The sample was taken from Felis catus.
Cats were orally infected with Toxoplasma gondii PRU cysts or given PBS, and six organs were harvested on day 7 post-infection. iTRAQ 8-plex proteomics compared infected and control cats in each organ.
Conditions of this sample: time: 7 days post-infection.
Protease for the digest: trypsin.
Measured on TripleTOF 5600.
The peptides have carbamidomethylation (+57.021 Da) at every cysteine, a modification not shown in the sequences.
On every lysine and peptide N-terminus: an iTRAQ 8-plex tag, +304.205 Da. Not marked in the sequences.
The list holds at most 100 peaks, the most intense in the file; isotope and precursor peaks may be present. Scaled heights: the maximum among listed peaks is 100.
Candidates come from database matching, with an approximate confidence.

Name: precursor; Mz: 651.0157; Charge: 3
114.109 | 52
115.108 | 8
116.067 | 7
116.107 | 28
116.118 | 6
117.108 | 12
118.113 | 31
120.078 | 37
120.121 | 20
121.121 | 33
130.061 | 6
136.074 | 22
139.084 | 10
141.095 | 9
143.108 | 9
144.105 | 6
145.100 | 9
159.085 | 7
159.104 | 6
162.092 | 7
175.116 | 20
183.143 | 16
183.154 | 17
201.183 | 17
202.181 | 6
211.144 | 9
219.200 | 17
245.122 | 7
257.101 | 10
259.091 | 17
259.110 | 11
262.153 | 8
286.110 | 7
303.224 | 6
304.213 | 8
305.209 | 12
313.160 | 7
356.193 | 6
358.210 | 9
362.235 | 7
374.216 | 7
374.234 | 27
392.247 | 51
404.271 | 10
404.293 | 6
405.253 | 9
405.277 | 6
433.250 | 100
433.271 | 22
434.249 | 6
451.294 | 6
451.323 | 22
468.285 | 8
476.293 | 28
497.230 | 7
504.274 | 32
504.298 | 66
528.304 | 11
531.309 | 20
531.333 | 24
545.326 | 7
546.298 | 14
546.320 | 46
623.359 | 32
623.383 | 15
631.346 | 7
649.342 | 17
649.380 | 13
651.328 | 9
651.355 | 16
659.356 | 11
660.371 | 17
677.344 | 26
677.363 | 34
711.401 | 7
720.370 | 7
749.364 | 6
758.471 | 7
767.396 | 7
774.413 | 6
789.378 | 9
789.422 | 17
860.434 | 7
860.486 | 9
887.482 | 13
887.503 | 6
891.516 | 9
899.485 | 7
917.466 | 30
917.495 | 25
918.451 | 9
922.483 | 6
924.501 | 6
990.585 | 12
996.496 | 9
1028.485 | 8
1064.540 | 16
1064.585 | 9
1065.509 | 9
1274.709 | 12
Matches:
1. SPGMPLFGAEEGVLSR (99%)
Modifications: only the fixed ones | Molecular formula: C79[13C]7H139N22[15N]O26S | Mass error: +3.3 ppm | Matched intensity: 33% | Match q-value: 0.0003 | Protein: Cardiomyopathy associated 5 (CMYA5, A0ABI7Y0X8) | Protein positions: 3264-3279 | Neutral mass: 1950.025 Da | Residues whose order the peaks leave open: P2-G3, G12-L14
Ions assigned: 114.109 [tag reporter], 392.247 [b1], 546.320 [b3], 677.363 [b4], 121.121 [tag reporter], 118.113 [tag reporter], 917.466 [y9], 116.107 [tag reporter], 531.333 [y5], 175.116 [y1], 120.121 [tag reporter], 660.371 [y6], 789.422 [y7], 1064.540 [y10], 117.108 [tag reporter], 528.304 [b3-H2O], 659.356 [b4-H2O], 358.210 [y3-NH3], 115.108 [tag reporter], 262.153 [y2], 245.122 [y2-NH3], 860.434 [y8], 116.118 [tag reporter], 774.413 [b5], 887.503 [b6]